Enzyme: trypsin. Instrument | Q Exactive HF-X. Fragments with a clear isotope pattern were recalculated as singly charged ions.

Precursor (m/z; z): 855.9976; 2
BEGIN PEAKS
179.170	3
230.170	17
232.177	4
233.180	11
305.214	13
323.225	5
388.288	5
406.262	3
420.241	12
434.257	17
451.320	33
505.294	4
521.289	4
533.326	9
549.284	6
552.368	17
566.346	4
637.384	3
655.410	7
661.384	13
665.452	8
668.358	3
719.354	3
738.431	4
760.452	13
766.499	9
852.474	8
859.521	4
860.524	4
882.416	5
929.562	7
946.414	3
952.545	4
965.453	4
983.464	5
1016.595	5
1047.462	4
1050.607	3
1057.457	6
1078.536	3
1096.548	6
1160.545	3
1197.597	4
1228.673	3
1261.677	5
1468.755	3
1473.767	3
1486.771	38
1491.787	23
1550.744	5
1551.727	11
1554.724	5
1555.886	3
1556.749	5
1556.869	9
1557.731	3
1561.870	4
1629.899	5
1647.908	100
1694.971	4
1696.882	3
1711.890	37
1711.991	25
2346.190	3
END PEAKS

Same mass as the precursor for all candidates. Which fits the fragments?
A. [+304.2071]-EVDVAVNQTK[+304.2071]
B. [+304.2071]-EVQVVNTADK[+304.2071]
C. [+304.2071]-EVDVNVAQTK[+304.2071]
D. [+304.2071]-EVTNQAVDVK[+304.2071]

Option: B; peptide: [+304.2071]-EVQVVNTADK[+304.2071].

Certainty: high, 99%
Interpreted peaks:
* 305.214 = cleaved tag
* 406.262 = a1
* 434.257 = b1
* 451.320 = y1
* 533.326 = b2
* 566.346 = y2
* 637.384 = y3
* 661.384 = b3
* 738.431 = y4
* 760.452 = b4
* 852.474 = y5
* 859.521 = b5
* 1050.607 = y7